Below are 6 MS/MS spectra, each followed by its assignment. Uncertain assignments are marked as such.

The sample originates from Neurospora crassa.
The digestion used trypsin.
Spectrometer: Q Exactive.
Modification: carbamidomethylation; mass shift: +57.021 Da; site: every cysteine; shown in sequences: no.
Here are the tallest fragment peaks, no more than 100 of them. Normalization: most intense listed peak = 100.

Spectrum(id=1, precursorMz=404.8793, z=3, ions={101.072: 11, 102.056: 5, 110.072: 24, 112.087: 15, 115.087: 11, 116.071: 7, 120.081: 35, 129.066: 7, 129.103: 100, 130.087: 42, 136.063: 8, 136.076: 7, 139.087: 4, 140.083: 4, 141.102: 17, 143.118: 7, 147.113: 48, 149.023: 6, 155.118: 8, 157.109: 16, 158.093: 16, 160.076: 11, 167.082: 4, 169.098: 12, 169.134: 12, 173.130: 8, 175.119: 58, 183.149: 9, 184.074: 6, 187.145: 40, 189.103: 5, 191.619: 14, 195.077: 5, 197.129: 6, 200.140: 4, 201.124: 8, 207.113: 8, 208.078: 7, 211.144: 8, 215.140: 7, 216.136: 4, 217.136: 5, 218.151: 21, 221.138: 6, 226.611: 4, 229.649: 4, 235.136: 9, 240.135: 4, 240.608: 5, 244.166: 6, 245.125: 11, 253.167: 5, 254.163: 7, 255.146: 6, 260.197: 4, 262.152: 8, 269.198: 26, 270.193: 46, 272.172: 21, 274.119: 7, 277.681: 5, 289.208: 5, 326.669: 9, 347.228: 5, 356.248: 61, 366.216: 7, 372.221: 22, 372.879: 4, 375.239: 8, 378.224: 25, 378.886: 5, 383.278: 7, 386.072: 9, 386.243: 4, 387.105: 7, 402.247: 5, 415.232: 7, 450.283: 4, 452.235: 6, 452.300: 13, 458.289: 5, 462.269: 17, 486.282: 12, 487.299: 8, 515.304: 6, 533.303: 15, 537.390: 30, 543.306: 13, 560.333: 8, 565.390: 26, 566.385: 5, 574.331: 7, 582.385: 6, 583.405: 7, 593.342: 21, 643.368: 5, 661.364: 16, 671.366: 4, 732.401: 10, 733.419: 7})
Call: RRS[Phospho]SLASLSR (probable, 95%)
Mass error: +2.0 ppm; Intensity explained: 17%; Source protein: Cell wall proline rich protein (NCU02637, Q7SDA9)
Assignments: 175.12 [y1], 262.15 [y2], 375.24 [y3], 462.27 [y4], 533.30 [y5], 733.42 [y7], 157.11 [b2²⁺], 240.61 [b3²⁺], 158.09 [y1-NH3], 245.13 [y2-NH3], 191.62 [b3-H3PO4²⁺], 235.14 [b4-H3PO4²⁺], 372.22 [precursor-H3PO4³⁺], 112.09 [imm R-NH3]

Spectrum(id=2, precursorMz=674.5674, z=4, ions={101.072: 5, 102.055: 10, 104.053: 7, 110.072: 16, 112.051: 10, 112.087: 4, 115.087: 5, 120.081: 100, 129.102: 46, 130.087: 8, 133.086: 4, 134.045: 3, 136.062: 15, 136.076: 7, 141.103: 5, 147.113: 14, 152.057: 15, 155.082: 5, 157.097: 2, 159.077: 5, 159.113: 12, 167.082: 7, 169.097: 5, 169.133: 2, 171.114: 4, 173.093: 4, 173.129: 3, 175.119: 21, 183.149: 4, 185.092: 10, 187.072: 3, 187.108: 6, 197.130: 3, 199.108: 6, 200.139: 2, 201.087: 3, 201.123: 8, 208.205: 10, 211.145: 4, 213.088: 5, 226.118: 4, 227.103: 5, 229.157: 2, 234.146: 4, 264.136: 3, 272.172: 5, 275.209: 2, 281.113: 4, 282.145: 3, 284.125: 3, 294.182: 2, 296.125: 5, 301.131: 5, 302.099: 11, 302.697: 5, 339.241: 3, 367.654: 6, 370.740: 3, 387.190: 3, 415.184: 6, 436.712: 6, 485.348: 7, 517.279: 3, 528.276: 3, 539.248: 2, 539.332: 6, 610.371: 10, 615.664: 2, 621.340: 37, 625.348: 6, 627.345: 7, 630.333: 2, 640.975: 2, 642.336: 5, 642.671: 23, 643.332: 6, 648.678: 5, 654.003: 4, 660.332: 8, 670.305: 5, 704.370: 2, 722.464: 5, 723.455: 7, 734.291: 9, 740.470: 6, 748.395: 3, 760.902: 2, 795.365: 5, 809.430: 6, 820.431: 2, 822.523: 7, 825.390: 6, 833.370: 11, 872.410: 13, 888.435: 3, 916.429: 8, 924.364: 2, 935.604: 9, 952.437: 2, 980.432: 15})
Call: MM[Oxidation]SRPDVFPPS[Phospho]PESAETPASPLKK (outside chance, 35%); M[Oxidation]MSRPDVFPPSPESAET[Phospho]PASPLKK (outside chance, 25%); M[Oxidation]MSRPDVFPPS[Phospho]PESAETPASPLKK (outside chance, 20%); M[Oxidation]MSRPDVFPPSPES[Phospho]AETPASPLKK (outside chance, 10%)
Too few site-determining ions to place the modification firmly.
Source protein: Zinc finger C2H2 LYAR-type domain-containing protein (NCU03274, V5IR20)
Assignments for the first candidate: 147.11 [y1], 275.21 [y2], 485.35 [y4], 740.47 [y7], 370.74 [y7²⁺], 734.29 [b6], 367.65 [b6²⁺], 833.37 [b7], 980.43 [b8], 539.25 [b9²⁺], 129.10 [y1-H2O], 130.09 [y1-NH3], 722.46 [y7-H2O], 760.90 [y15-H3PO4²⁺], 809.43 [y16-H3PO4²⁺], 301.13 [b5-H2O²⁺], 952.44 [a8], 670.31 [precursor-NH3⁴⁺], 339.24 [int. PLK], 102.06 [imm E], 104.05 [imm M], 112.09 [imm R-NH3], 120.08 [imm F]

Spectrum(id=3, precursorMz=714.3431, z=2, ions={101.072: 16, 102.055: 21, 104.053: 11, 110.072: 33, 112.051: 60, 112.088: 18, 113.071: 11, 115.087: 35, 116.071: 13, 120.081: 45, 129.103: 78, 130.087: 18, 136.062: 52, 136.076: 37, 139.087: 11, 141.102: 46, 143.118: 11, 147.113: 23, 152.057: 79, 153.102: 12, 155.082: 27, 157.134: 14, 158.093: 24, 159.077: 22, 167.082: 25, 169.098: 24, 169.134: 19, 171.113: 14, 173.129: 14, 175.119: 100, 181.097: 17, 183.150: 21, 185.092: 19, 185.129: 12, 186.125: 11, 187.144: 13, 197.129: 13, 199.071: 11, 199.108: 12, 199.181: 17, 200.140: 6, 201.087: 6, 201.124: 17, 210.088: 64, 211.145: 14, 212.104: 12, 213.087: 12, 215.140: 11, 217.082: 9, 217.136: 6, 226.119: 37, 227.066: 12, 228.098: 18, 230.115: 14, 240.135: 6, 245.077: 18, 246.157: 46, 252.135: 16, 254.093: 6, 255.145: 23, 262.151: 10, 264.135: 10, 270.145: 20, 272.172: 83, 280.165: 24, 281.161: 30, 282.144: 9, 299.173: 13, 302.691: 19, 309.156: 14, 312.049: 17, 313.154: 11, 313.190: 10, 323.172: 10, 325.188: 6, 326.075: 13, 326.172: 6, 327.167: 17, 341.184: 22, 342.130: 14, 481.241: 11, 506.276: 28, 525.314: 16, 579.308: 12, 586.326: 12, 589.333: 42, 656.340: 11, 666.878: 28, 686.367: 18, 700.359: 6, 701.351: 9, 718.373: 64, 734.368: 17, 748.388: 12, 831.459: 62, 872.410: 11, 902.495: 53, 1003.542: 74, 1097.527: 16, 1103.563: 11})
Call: GTS[Phospho]VTAIETIEAR (probable, 95%); GT[Phospho]SVTAIETIEAR (outside chance, 5%)
Too few site-determining ions to place the modification firmly.
Mass error: +0.8 ppm; Intensity explained: 26%; Source protein: BRCT domain-containing protein (NCU09503, Q7S1G8)
Assignments for the first candidate: 175.12 [y1], 246.16 [y2], 589.33 [y5], 718.37 [y6], 831.46 [y7], 902.50 [y8], 1003.54 [y9], 159.08 [b2], 326.08 [b3], 158.09 [y1-NH3], 700.36 [y6-H2O], 701.35 [y6-NH3], 586.33 [y11-H3PO4²⁺], 228.10 [b3-H3PO4], 327.17 [b4-H3PO4], 102.06 [imm E], 112.09 [imm R-NH3]

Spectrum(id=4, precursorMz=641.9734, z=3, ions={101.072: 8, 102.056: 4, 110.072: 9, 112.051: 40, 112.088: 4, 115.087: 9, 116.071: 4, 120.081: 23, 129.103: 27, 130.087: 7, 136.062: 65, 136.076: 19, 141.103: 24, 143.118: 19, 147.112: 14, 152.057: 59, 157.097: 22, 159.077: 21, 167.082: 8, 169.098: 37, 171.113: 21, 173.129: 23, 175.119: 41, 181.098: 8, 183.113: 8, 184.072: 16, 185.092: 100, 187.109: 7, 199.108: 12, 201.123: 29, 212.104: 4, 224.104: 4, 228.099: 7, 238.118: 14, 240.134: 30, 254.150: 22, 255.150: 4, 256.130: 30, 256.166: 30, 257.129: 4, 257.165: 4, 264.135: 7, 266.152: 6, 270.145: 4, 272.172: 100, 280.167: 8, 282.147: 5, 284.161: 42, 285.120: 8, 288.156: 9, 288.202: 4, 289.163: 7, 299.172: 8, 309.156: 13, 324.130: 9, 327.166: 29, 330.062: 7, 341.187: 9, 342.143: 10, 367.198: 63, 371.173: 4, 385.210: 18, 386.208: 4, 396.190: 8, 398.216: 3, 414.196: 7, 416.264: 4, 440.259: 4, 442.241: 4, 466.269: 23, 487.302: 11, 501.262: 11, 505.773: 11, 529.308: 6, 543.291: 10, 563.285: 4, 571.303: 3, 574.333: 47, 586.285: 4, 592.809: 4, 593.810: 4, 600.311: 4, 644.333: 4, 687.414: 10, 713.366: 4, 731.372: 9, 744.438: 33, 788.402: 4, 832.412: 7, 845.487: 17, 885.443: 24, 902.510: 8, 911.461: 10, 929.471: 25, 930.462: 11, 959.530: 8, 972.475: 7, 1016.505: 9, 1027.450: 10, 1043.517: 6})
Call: [Acetyl]-AAVTVSPAASPTSTTTS[Phospho]PR (favoured, 70%); [Acetyl]-AAVTVSPAASPTSTT[Phospho]TSPR (outside chance, 10%); [Acetyl]-AAVTVSPAASPTSTTT[Phospho]SPR (outside chance, 5%); [Acetyl]-AAVTVSPAASPTS[Phospho]TTTSPR (outside chance, 5%)
Too few site-determining ions to place the modification firmly.
Source protein: Chitin synthase activator (NCU09322, V5IRJ9)
Assignments for the first candidate: 175.12 [y1], 272.17 [y2], 1027.45 [y9], 185.09 [b2], 284.16 [b3], 385.21 [b4], 571.30 [b6], 442.24 [y4-H3PO4], 543.29 [y5-H3PO4], 644.33 [y6-H3PO4], 731.37 [y7-H3PO4], 832.41 [y8-H3PO4], 929.47 [y9-H3PO4], 1016.51 [y10-H3PO4], 167.08 [b2-H2O], 266.15 [b3-H2O], 367.20 [b4-H2O], 466.27 [b5-H2O], 157.10 [a2], 256.17 [a3], 238.12 [int. SPA-H2O], 240.13 [int. PAA], 256.13 [int. SPA], 270.15 [int. TVS-H2O], 288.16 [int. TVS], 327.17 [int. SPAA], 112.09 [imm R-NH3]

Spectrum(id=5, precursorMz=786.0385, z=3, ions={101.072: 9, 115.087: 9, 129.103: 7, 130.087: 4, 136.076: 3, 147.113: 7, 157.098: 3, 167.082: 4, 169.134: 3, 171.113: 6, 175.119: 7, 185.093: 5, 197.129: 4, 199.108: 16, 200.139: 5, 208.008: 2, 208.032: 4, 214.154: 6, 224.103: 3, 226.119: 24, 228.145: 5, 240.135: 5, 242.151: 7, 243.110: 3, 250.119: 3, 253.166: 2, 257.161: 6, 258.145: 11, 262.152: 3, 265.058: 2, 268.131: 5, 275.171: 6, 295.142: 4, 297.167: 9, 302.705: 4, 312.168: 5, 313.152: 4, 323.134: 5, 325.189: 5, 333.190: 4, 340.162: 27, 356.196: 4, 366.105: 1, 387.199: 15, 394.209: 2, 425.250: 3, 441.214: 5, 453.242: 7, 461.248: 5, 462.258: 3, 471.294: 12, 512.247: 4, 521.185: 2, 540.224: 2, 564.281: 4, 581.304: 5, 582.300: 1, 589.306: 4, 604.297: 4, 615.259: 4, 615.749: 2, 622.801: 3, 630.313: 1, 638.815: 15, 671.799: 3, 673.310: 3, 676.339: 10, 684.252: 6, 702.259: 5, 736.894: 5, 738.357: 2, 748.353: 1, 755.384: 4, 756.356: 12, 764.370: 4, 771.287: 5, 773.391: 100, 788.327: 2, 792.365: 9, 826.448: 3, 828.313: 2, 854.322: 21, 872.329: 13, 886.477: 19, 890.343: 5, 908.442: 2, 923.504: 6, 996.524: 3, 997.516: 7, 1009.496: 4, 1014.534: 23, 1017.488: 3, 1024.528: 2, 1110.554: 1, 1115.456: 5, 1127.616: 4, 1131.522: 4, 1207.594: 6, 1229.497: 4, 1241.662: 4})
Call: RAS[Phospho]GSYSTPQNIQIPSQQASR (probable, 90%); RASGS[Phospho]YSTPQNIQIPSQQASR (outside chance, 5%)
Too few site-determining ions to place the modification firmly.
Mass error: -1.3 ppm; Intensity explained: 63%; Source protein: Oxysterol binding protein 1 (NCU00579, V5IQK7)
Assignments for the first candidate: 175.12 [y1], 262.15 [y2], 333.19 [y3], 461.25 [y4], 589.31 [y5], 676.34 [y6], 773.39 [y7], 387.20 [y7²⁺], 886.48 [y8], 1014.53 [y9], 1127.62 [y10], 1241.66 [y11], 228.15 [b2], 702.26 [b6], 890.34 [b8], 1115.46 [b10], 1229.50 [b11], 671.80 [b12²⁺], 792.37 [b14²⁺], 755.38 [y7-H2O], 996.52 [y9-H2O], 997.52 [y9-NH3], 297.17 [b3-H3PO4], 521.19 [b5-H2O], 684.25 [b6-H2O], 771.29 [b7-H2O], 872.33 [b8-H2O], 1131.52 [b11-H3PO4], 622.80 [b12-H3PO4²⁺], 157.10 [int. PS-CO], 167.08 [int. PS-H2O], 171.11 [int. TP-CO], 185.09 [int. PS], 199.11 [int. TP], 214.15 [int. IQ-CO], 226.12 [int. PQ], 242.15 [int. IQ], 243.11 [int. QN], 295.14 [int. PSQ-H2O], 313.15 [int. PSQ], 340.16 [int. PQN], 356.20 [int. QNI], 512.25 [int. PSQQA], 581.30 [int. PQNIQ], 101.07 [imm Q], 136.08 [imm Y]

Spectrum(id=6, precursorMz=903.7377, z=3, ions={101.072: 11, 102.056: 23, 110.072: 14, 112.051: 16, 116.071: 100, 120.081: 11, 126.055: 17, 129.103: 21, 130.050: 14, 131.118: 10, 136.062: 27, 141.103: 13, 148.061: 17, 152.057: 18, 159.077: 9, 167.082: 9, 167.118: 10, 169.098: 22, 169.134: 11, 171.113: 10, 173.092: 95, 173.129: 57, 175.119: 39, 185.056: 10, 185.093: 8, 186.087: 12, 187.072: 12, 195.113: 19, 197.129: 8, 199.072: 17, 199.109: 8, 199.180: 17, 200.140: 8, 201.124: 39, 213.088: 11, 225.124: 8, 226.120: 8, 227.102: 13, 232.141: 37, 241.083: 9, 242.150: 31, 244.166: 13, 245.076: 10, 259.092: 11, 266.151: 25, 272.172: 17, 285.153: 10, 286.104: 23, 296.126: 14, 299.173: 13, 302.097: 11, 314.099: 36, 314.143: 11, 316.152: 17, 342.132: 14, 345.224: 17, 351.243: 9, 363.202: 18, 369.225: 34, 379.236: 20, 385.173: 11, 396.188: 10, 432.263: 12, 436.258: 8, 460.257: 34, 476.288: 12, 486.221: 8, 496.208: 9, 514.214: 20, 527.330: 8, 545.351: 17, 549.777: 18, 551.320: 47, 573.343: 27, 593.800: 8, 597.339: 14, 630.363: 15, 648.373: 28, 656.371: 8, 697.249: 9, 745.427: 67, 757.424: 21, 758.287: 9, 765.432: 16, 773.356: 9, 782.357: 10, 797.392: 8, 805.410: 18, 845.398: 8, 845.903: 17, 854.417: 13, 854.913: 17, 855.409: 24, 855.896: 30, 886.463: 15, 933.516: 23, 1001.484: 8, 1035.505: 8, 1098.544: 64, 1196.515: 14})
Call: IQGQVAEES[Phospho]PEDSGNDEVPPPPALGP (favoured, 65%); IQGQVAEESPEDS[Phospho]GNDEVPPPPALGP (outside chance, 20%)
Too few site-determining ions to place the modification firmly.
Source protein: Phosphatidylserine decarboxylase proenzyme 2 (PSD2, Q1K8E2)
Assignments for the first candidate: 116.07 [y1], 173.09 [y2], 551.32 [y6], 648.37 [y7], 745.43 [y8], 242.15 [b2], 299.17 [b3], 597.34 [b6], 225.12 [b2-NH3], 266.15 [int. PPA], 342.13 [int. PED], 363.20 [int. PPPA], 379.24 [int. PPAL], 436.26 [int. PPALG], 460.26 [int. PPPPA], 476.29 [int. PPPAL], 573.34 [int. PPPPAL], 101.07 [imm Q], 102.06 [imm E]